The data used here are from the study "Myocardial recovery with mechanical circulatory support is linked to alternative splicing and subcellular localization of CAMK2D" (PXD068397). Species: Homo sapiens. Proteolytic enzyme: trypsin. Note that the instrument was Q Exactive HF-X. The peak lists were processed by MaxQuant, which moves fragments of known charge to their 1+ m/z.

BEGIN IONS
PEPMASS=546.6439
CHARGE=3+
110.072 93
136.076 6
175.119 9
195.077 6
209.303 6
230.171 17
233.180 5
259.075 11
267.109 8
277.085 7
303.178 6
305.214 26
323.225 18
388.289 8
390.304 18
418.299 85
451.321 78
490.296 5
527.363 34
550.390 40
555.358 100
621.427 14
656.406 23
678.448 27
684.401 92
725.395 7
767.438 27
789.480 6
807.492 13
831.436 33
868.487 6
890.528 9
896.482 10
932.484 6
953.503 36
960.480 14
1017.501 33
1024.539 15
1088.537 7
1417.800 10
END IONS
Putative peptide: [TMTpro]-LHEM[Oxidation]EGAVK[TMTpro]
Confidence: 99%
Modifications: a TMTpro tag on the N-terminus, oxidation on M4 and a TMTpro tag on K9
Elemental formula: C59[13C]14H122N14[15N]4O21S
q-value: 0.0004
Protein match: Myosin-11 (MYH11, P35749)
Location: 1801-1809
Species: Homo sapiens
What each peak is:
ion	m/z
Imm-H	110.072
int(EM[Oxidation]-H2O)	259.075
int(HE)	267.109
int(EM[Oxidation])	277.085
intact tag	305.214
a1	390.304
b1	418.299
y1	451.321
a2	527.363
y2	550.390
b2	555.358
y3	621.427
a3	656.406
y4	678.448
b3	684.401
b4-CH4SO	767.438
y5-H2O	789.480
y5	807.492
b4	831.436
y6-CH4SO	890.528
b5-CH4SO	896.482
a5	932.484
b6-CH4SO	953.503
b5	960.480
b6	1017.501
b7-CH4SO	1024.539
b7	1088.537